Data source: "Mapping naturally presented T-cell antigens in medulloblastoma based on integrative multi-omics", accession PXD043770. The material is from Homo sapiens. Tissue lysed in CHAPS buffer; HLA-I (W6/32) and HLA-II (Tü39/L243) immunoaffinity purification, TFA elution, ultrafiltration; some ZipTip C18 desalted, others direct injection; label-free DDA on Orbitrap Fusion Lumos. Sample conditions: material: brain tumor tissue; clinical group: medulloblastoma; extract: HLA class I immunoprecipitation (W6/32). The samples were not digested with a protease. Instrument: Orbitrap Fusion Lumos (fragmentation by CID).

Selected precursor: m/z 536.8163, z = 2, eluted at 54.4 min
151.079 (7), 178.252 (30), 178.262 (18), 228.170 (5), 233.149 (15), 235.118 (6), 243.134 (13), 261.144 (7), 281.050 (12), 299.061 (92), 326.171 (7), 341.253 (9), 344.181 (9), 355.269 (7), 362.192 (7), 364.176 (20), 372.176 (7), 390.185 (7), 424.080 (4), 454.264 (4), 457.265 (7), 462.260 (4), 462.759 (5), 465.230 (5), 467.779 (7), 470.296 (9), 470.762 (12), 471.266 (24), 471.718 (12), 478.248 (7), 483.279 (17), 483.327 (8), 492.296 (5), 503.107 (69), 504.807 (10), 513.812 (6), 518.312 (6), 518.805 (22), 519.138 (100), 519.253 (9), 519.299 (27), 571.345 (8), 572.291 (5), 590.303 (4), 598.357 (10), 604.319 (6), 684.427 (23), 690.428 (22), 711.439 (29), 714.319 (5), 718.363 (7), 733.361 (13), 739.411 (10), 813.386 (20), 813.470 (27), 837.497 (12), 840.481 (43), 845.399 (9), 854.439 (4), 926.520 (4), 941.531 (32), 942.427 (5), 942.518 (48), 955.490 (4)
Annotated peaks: 233.149 -> y2 | 362.192 -> y3 | 590.303 -> y5 | 718.363 -> y6 | 355.269 -> b3 | 483.327 -> b4 | 598.357 -> b5 | 711.439 -> b6 | 840.481 -> b7 | 941.531 -> b8 | 471.266 -> b8++ | 344.181 -> y3-H2O | 457.265 -> y4-H2O | 572.291 -> y5-H2O | 926.520 -> y8-H2O | 462.260 -> b8-H2O++ | 462.759 -> b8-NH3++
Suggested sequence: KIIQDIETI
Match confidence: firm
PTMs: none; Chemical formula: C48H85N11O16; Theoretical neutral mass: 1071.6176 Da; Observed mass: 1071.618 Da; Residues the ladder does not order: K1-I3
Probable co-eluting peptide: KIVETIEEL/2 at m/z 537.31, with 261.144 -> y2 | 341.253 -> b3 | 390.185 -> y3 | 470.296 -> b4 | 571.345 -> b5 | 604.319 -> y5 | 684.427 -> b6 | 733.361 -> y6 | 813.470 -> b7 | 942.518 -> b8